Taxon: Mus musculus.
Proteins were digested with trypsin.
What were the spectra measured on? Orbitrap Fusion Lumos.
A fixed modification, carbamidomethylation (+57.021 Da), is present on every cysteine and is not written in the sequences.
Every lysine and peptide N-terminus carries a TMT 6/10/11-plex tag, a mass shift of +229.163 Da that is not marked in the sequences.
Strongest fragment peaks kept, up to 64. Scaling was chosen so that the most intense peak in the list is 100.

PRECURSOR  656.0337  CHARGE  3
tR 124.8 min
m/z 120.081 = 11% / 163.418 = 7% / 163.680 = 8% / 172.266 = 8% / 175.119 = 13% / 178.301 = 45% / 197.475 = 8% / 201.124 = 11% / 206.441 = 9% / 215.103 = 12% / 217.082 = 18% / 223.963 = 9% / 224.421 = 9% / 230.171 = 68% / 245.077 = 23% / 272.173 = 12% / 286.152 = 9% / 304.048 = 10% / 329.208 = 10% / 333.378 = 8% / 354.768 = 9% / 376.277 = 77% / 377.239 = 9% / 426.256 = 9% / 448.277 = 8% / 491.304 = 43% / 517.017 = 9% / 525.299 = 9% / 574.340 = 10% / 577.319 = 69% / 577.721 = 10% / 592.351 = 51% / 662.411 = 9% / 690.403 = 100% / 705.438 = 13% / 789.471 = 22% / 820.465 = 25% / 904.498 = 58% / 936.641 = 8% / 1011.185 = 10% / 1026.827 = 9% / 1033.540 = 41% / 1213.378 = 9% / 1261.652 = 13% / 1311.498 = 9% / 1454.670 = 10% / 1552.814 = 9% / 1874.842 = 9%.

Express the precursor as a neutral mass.
With 1.00728 as the proton mass, (m/z − 1.00728) × 3 = 1965.079 Da.

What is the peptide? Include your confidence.
FAELVDELDLTDK, confident

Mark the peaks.
y1 +K: 376.277
y2 +D: 491.304
y3 +T: 592.351
y4 +L: 705.438
y5 +D: 820.465
b1 +F: 377.239
b2 +A: 448.277
b3 +E: 577.319
b4 +L: 690.403
b5 +V: 789.471
b6 +D: 904.498
b7 +E: 1033.540
b9 +LD: 1261.652
y3-H2O: 574.340
a4: 662.411
internal VD: 215.103
internal TD: 217.082
internal DE: 245.077
immonium F: 120.081
tag ion: 230.171